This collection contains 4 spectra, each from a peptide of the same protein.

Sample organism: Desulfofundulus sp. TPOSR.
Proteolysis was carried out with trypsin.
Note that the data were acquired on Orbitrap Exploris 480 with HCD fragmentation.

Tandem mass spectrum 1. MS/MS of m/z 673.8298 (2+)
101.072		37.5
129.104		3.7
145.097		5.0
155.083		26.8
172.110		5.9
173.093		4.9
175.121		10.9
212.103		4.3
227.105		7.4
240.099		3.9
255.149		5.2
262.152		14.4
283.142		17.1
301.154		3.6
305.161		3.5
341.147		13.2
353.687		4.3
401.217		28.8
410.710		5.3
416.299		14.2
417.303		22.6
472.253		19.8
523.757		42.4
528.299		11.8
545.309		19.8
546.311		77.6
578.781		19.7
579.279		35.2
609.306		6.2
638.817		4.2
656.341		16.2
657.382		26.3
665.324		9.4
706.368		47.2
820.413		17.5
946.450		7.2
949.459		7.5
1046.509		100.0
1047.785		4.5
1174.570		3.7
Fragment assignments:
101.072 → imm Q
145.097 → a2
155.083 → b2-H2O
173.093 → b2
175.121 → y1
212.103 → NP internal
227.105 → PE internal
283.142 → b3-H2O
301.154 → b3
341.147 → PEN internal
353.687 → y6 2+
401.217 → y3
410.710 → y7 2+
472.253 → y4
523.757 → y9 2+
578.781 → y10-H2O 2+
579.279 → y10-NH3 2+
665.324 → parent-NH3 2+
706.368 → y6
820.413 → y7
946.450 → b9
949.459 → y8
1046.509 → y9
1174.570 → y10
Assignment: ATQPENPHAPER 99%

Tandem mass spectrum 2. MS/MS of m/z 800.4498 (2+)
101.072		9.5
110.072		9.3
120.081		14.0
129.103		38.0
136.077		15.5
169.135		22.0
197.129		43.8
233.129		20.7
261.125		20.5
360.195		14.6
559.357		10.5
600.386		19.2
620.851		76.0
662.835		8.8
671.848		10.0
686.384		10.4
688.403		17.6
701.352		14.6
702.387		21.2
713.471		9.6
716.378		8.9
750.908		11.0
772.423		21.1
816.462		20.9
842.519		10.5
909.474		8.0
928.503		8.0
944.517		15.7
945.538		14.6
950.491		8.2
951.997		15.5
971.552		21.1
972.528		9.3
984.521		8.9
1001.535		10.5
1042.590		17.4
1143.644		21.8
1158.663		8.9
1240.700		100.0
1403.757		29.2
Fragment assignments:
136.077 → imm Y
169.135 → a2
197.129 → b2
233.129 → PY-CO internal
261.125 → PY internal
360.195 → b3
600.386 → y6
620.851 → y12 2+
702.387 → y13 2+
713.471 → y7
750.908 → y14 2+
842.519 → y8
971.552 → y9
1042.590 → y10
1143.644 → y11
1240.700 → y12
1403.757 → y13
Assignment: VPYPTAEELAVIAAR 99%

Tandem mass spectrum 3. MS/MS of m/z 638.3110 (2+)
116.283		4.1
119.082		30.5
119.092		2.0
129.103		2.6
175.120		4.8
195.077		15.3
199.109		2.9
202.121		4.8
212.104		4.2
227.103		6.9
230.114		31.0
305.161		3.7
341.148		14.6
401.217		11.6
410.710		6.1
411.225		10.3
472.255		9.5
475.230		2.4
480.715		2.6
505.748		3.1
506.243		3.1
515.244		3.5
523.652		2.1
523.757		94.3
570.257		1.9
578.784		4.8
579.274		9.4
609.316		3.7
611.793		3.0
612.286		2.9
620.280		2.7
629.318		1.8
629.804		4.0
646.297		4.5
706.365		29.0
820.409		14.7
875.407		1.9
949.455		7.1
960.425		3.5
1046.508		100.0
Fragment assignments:
175.120 → y1
199.109 → PE-CO internal
202.121 → a2
212.104 → b2-H2O
227.103 → PE internal
230.114 → b2
305.161 → y5 2+
341.148 → PEN internal
401.217 → y3
410.710 → y7 2+
472.255 → y4
475.230 → y8 2+
515.244 → y9-NH3 2+
523.757 → y9 2+
570.257 → b5
578.784 → y10-H2O 2+
579.274 → y10-NH3 2+
609.316 → y5
629.804 → parent-NH3 2+
646.297 → PENPHA internal
706.365 → y6
820.409 → y7
875.407 → b8
949.455 → y8
1046.508 → y9
Assignment: TQPENPHAPER 99%

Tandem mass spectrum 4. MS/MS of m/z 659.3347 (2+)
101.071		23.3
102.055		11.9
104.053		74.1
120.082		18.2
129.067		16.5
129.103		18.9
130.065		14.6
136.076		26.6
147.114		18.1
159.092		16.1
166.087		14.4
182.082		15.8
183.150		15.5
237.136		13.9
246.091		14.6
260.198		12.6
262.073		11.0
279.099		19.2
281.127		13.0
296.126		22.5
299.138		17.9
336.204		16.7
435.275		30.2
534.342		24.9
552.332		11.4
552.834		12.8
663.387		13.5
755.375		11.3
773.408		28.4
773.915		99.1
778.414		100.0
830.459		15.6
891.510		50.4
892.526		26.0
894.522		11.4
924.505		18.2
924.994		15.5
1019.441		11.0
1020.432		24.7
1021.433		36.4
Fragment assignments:
102.055 → imm E
104.053 → imm M
136.076 → imm Y
182.082 → y1
237.136 → b2
246.091 → MN internal
279.099 → y2-NH3
296.126 → y2
336.204 → b3
435.275 → b4
534.342 → b5
663.387 → b6
778.414 → b7
Assignment: HVVVVEDIMNY 99%

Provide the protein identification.
MoxR-like ATPase (SAMN02745219_00196, A0A1M6ALU6, Desulfofundulus thermosubterraneus).

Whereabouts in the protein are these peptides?
VPYPTAEELAVIAAR (205-219), HVVVVEDIMNY (246-256), ATQPENPHAPER (263-274), TQPENPHAPER (264-274).

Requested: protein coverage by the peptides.
38 of its 352 residues (11%).